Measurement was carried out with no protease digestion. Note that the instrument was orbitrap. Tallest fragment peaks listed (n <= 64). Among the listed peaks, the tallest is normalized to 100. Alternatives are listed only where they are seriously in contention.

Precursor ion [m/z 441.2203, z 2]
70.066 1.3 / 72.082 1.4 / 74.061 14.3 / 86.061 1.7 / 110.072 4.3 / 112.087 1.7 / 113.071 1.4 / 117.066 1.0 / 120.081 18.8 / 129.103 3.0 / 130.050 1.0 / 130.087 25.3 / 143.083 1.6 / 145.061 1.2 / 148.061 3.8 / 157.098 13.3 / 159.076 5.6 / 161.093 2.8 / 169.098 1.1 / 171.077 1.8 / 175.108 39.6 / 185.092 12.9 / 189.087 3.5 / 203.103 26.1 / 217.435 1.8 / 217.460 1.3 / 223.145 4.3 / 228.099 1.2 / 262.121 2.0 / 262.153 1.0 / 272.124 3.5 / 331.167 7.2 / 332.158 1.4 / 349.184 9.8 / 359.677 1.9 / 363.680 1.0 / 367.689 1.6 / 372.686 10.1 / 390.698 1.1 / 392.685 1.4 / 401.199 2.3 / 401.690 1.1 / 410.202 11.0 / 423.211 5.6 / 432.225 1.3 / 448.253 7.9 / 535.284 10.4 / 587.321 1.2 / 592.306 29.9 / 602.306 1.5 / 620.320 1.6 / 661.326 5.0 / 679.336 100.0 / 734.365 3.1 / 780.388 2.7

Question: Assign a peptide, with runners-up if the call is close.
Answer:
1) TTSGSVSSR | 99%

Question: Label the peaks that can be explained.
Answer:
Imm-V 72.082
a1 74.061
Imm-R-NH3 112.087
int SG-CO 117.066
int SG 145.061
int TS-CO 161.093
int TS-H2O 171.077
a2 175.108
b2-H2O 185.092
int TS 189.087
b2 203.103
y2 262.153
b3-H2O 272.124
y3-NH3 332.158
y3 349.184
y8(2+) 390.698
y4 448.253
y5 535.284
y6 592.306
y7-H2O 661.326
y7 679.336
y8 780.388

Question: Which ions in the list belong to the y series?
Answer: y2, y3, y4, y5, y6, y7 and y8.